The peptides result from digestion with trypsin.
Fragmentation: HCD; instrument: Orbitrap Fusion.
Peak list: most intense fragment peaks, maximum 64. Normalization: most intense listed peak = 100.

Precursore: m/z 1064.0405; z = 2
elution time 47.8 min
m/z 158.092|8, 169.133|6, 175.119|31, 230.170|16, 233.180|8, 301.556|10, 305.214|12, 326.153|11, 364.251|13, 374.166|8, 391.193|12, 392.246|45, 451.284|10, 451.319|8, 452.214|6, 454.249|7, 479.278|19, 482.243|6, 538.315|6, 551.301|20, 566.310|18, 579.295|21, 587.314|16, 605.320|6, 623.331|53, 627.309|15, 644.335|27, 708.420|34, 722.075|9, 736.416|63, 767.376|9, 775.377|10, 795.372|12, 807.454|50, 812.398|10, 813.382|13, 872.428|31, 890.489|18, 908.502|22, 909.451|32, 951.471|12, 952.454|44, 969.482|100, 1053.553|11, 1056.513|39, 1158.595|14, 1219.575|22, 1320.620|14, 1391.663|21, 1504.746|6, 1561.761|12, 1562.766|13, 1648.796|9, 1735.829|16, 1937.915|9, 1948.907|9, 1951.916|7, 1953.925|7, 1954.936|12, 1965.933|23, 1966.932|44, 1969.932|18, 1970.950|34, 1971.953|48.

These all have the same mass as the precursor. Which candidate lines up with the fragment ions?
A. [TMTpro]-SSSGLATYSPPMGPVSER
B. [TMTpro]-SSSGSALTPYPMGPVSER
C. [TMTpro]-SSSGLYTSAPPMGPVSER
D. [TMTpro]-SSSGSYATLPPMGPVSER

A

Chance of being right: 99%
Fragment ions: 175.119 (y_1) | 391.193 (y_3) | 587.314 (y_5) | 644.335 (y_6) | 775.377 (y_7) | 872.428 (y_8) | 969.482 (y_9) | 1056.513 (y_10) | 1219.575 (y_11) | 1320.620 (y_12) | 1391.663 (y_13) | 1504.746 (y_14) | 1561.761 (y_15) | 1648.796 (y_16) | 1735.829 (y_17) | 392.246 (b_1) | 479.278 (b_2) | 566.310 (b_3) | 623.331 (b_4) | 736.416 (b_5) | 807.454 (b_6) | 908.502 (b_7) | 1158.595 (b_9) | 158.092 (y_1-NH3) | 374.166 (y_3-NH3) | 627.309 (y_6-NH3) | 951.471 (y_9-H2O) | 952.454 (y_9-NH3) | 605.320 (b_4-H2O) | 890.489 (b_7-H2O) | 1053.553 (b_8-H2O) | 364.251 (a_1) | 451.284 (a_2) | 538.315 (a_3) | 708.420 (a_5) | 326.153 (internal-PPM) | 482.243 (internal-PMGPV) | 579.295 (internal-PPMGPV) | 305.214 (whole tag) | 1562.766 (y_15 isotope)